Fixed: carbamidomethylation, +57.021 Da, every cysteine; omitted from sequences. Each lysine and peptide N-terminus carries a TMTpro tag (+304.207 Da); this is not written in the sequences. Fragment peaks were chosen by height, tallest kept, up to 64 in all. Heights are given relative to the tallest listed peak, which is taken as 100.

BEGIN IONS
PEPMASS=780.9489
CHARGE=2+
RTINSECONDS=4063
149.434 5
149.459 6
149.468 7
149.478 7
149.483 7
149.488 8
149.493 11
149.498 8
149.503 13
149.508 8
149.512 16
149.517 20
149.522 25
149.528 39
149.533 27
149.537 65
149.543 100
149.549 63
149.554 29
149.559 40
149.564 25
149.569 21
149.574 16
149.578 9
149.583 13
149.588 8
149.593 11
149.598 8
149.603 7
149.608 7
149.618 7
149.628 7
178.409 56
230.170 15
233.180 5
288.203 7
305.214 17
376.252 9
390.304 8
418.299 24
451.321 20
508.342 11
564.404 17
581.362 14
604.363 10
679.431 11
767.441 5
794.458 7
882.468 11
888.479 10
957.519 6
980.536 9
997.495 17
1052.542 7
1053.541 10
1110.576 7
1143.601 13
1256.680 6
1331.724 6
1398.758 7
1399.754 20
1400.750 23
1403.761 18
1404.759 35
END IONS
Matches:
- LYWDDLK: almost certain
Modified residues: only the fixed ones; Elemental formula: C62[13C]14H115N11[15N]4O19; Theoretical neutral mass: 1559.8845 Da; Error: -0.8 ppm; Matched intensity: 17%; Backbone bonds with an ion: 6 of 6; From protein: Transferrin receptor protein 1 (TFRC, P02786); Species: Homo sapiens
Peak identities: 451.321 y1; 564.404 y2; 679.431 y3; 794.458 y4; 980.536 y5; 1143.601 y6; 418.299 b1; 581.362 b2; 767.441 b3; 882.468 b4; 997.495 b5; 1110.576 b6; 390.304 a1; 305.214 whole tag

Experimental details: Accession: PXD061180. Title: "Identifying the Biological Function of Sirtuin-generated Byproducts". Organism of origin: Homo sapiens. Peptides were generated by digestion with trypsin. Instrument used: Orbitrap Fusion Lumos. Fragmentation used: HCD.